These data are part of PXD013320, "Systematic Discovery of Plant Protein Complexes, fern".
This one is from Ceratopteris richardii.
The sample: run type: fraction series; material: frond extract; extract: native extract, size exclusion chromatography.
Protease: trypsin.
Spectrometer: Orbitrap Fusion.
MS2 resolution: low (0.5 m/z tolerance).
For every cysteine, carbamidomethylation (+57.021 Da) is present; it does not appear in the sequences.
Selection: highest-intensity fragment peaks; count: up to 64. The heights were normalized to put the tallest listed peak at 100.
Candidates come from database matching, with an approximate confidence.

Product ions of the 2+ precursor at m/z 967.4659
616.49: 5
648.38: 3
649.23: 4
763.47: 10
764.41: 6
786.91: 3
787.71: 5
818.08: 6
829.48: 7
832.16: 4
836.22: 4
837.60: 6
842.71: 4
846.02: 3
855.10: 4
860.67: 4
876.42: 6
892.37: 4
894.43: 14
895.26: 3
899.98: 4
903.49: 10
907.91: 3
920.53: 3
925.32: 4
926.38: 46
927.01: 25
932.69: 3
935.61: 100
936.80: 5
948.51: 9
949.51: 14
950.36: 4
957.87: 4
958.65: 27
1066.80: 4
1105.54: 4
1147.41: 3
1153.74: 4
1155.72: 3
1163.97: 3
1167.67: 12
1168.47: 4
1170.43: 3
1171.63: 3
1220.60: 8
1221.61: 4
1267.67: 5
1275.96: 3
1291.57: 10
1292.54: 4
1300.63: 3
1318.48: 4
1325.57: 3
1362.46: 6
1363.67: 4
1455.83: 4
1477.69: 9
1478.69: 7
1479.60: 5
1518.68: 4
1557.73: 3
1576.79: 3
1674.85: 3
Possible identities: {"EM(+15.99)M(+15.99)EDVTSHLLAEGVLK": "firm"}
Modified residues: oxidation on M2 and oxidation on M3 | Molecular formula: C81H136N20O30S2 | Theoretical neutral mass: 1932.9173 Da | Error: -0.0 ppm | Matched intensity: 12% | Cleavages seen: 4 of 16 | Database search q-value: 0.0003 | Organism: Ceratopteris richardii | Residues whose order the peaks leave open: E1-V6, T7-L11, A12-E13, G14-V15, L16-K17
Peak assignments:
616.49: 5 "y(6)"
648.38: 3 "?"
649.23: 4 "?"
763.47: 10 "?"
764.41: 6 "?"
786.91: 3 "?"
787.71: 5 "?"
818.08: 6 "?"
829.48: 7 "?"
832.16: 4 "?"
836.22: 4 "?"
837.60: 6 "?"
842.71: 4 "?"
846.02: 3 "?"
855.10: 4 "?"
860.67: 4 "?"
876.42: 6 "?"
892.37: 4 "?"
894.43: 14 "?"
895.26: 3 "?"
899.98: 4 "?"
903.49: 10 "?"
907.91: 3 "?"
920.53: 3 "?"
925.32: 4 "?"
926.38: 46 "?"
927.01: 25 "?"
932.69: 3 "?"
935.61: 100 "?"
936.80: 5 "?"
948.51: 9 "?"
949.51: 14 "?"
950.36: 4 "?"
957.87: 4 "?"
958.65: 27 "p-H2O^2"
1066.80: 4 "?"
1105.54: 4 "?"
1147.41: 3 "?"
1153.74: 4 "?"
1155.72: 3 "?"
1163.97: 3 "?"
1167.67: 12 "y(11)"
1168.47: 4 "?"
1170.43: 3 "?"
1171.63: 3 "?"
1220.60: 8 "?"
1221.61: 4 "?"
1267.67: 5 "?"
1275.96: 3 "?"
1291.57: 10 "?"
1292.54: 4 "?"
1300.63: 3 "b(11)-H2O"
1318.48: 4 "b(11)"
1325.57: 3 "?"
1362.46: 6 "?"
1363.67: 4 "?"
1455.83: 4 "?"
1477.69: 9 "?"
1478.69: 7 "?"
1479.60: 5 "?"
1518.68: 4 "b(13)"
1557.73: 3 "b(14)-H2O"
1576.79: 3 "?"
1674.85: 3 "b(15)"